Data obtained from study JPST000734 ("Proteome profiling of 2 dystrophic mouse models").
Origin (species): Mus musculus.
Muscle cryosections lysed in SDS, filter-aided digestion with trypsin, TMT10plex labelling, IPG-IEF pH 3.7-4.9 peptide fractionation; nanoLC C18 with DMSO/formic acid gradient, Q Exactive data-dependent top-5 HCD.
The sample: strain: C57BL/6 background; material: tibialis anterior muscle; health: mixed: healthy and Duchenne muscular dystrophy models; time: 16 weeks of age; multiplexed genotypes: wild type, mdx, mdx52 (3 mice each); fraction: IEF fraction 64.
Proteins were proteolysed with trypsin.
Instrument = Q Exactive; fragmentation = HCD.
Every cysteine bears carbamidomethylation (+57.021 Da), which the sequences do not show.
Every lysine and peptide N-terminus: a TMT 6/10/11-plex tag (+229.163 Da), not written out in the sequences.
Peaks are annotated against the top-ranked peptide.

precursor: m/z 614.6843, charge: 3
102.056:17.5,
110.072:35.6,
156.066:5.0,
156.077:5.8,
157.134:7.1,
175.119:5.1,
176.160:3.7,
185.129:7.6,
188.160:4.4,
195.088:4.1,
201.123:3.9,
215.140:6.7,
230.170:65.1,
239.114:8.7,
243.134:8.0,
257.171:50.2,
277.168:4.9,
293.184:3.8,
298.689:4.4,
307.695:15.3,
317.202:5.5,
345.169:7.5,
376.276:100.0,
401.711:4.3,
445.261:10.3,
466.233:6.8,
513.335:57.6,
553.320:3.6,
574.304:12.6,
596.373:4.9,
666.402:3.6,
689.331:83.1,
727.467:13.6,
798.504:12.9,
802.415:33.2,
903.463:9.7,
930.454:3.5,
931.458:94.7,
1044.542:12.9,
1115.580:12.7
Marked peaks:
376.28	y1 +K
513.34	y2 +H
257.17	y2^2+
307.70	y3^2+ +T
727.47	y4 +L
798.50	y5 +A
317.20	b1 +S
445.26	b2 +Q
574.30	b3 +E
689.33	b4 +D
802.42	b5 +L
931.46	b6 +E
1044.54	b7 +I
1115.58	b8 +A
596.37	y3-18
298.69	y3-18^2+
903.46	a6
157.13	IA-28 internal
185.13	IA internal
215.14	LT internal
239.11	TH internal
243.13	LE internal
102.06	imm. E
110.07	imm. H
230.17	whole tag
Candidate: SQEDLEIALTHK 0.99
Mods: only the fixed ones
Monoisotopic mass: 1841.0300 Da
Explained intensity: 91%
Protein's organism: Mus musculus